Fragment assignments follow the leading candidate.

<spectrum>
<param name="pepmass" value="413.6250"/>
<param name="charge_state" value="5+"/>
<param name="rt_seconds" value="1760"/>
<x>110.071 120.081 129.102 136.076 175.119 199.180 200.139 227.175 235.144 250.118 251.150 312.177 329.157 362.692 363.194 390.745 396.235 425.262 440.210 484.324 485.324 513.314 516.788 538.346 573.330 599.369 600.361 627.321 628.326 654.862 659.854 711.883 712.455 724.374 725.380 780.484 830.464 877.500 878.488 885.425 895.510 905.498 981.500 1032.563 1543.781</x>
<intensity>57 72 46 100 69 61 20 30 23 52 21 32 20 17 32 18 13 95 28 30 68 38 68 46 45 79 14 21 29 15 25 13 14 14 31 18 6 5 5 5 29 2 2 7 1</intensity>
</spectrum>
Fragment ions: y1 +R at 175.12; y2 +H at 312.18; y3 +I at 425.26; y4 +I at 538.35; y6 +NK at 780.48; y6^2 at 390.75; y7 +D at 895.51; y8 +H at 1032.56; y8^2 at 516.79; y9^2 +L at 573.33; y10^2 +Y at 654.86; y11^2 +N at 711.88; y7-18 at 877.50; y7-17 at 878.49; b4-18 at 440.21; int. II-28 at 199.18; int. II at 227.18; int. LH at 251.15; imm H at 110.07; imm Y at 136.08
Interpretation: QTLDALNYLHDNKIIHR
Posterior probability: 99%
Alternative assignments: none close
PTMs: none
Elemental formula: C91H146N28O27
Precursor mass error: -1.3 ppm
Share of listed intensity explained: 53%
Backbone bonds with an ion: 10 of 16
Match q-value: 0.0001
Source protein: STE20-like serine/threonine-protein kinase (SLK, Q9H2G2)
Neutral mass: 2063.089 Da
Stretches of unproven order: Q1-L6, N12-K13

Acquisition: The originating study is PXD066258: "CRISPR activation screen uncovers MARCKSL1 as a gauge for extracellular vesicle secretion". The sample material stems from Homo sapiens. Proteolytic enzyme: trypsin. The technique used to fragment the peptides was HCD.